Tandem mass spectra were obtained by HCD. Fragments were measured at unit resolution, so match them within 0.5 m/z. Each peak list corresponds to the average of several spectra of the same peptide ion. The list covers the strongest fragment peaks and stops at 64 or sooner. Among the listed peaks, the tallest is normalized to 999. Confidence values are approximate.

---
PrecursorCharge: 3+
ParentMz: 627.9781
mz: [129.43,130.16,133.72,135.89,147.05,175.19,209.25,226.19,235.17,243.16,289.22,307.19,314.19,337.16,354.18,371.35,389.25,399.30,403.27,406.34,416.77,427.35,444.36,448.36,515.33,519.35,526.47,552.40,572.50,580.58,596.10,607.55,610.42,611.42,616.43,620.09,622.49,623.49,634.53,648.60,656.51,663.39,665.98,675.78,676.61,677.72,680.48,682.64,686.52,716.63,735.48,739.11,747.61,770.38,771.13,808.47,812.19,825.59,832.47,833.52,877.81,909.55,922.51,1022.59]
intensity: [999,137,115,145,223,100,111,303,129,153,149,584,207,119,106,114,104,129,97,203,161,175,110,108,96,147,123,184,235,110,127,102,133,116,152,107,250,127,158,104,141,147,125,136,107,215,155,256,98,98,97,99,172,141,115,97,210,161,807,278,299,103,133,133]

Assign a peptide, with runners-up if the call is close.
KMEYQQNKPTDIVC[Carbamidomethyl]K, probability 99%

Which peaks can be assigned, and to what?
147.05 is y1; 307.19 is y2; 406.34 is y3; 519.35 is y4; 634.53 is y5; 735.48 is y6; 832.47 is y7; 416.77 is y7++; 665.98 is y11++; 747.61 is y12++; 812.19 is y13++; 877.81 is y14++; 389.25 is b3; 552.40 is b4; 680.48 is b5; 808.47 is b6; 922.51 is b7; 682.64 is b11++; 129.43 is y1-H2O; 289.22 is y2-H2O; 371.35 is b3-H2O; 663.39 is b5-NH3; 833.52 is y7 M+1

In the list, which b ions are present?
b3, b4, b5, b6, b7 and b11.